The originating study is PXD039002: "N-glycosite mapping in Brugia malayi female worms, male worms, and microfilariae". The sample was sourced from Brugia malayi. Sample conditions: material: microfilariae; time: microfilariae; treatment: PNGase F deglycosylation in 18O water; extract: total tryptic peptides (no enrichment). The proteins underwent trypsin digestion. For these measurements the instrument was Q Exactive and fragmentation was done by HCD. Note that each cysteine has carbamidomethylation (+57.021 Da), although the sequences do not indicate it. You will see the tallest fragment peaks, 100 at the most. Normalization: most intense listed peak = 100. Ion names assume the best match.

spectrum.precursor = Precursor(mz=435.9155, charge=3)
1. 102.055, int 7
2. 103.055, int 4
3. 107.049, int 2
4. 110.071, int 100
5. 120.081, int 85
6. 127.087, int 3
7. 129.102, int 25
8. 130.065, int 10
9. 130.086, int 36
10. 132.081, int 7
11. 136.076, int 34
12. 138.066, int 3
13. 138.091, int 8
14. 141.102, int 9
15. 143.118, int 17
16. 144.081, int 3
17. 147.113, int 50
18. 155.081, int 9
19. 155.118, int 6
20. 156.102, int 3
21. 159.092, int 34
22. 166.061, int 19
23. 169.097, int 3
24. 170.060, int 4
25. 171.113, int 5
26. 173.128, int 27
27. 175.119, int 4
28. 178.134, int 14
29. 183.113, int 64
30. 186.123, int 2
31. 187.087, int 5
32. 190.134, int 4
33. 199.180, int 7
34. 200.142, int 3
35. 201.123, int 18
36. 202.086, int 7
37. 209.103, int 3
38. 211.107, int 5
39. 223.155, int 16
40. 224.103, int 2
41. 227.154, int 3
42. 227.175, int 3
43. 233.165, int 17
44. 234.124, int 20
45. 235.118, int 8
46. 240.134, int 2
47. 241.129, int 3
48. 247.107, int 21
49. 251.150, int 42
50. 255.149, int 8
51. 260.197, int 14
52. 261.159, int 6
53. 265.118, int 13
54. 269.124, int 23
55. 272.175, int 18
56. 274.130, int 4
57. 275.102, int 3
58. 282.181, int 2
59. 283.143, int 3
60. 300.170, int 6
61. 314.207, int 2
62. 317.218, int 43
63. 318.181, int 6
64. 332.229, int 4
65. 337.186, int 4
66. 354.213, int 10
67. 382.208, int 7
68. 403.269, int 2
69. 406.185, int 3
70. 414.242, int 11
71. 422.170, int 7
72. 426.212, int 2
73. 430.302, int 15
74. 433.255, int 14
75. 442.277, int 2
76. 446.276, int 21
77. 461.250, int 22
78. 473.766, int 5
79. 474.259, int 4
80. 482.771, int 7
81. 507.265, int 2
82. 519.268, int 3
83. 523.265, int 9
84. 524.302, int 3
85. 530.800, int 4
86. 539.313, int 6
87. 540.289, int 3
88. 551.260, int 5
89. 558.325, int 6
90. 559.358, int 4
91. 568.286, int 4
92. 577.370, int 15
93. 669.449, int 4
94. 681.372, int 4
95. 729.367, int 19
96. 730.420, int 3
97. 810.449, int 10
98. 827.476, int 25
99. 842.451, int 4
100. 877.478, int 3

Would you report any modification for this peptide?
No, nothing to report.

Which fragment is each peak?
147.11 → y1
260.20 → y2
446.28 → y3
559.36 → y4
730.42 → y6
827.48 → y7
414.24 → y7++
482.77 → y8++
539.31 → y9++
240.13 → b4++
129.10 → y1-H2O
130.09 → y1-NH3
810.45 → y7-NH3
474.26 → y8-NH3++
530.80 → y9-NH3++
211.11 → b2-H2O
461.25 → b4-H2O
729.37 → b7-H2O
842.45 → b8-H2O
102.06 → a1
201.12 → a2
314.21 → a3
269.12 → int PGN
382.21 → int PGNI
406.19 → int HPGN
568.29 → int PGNIW
681.37 → int PGNIWI
110.07 → immonium H
159.09 → immonium W

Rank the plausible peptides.
EVLHPGNIWIK - very high

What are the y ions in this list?
y1, y2, y3, y4, y6, y7, y8 and y9.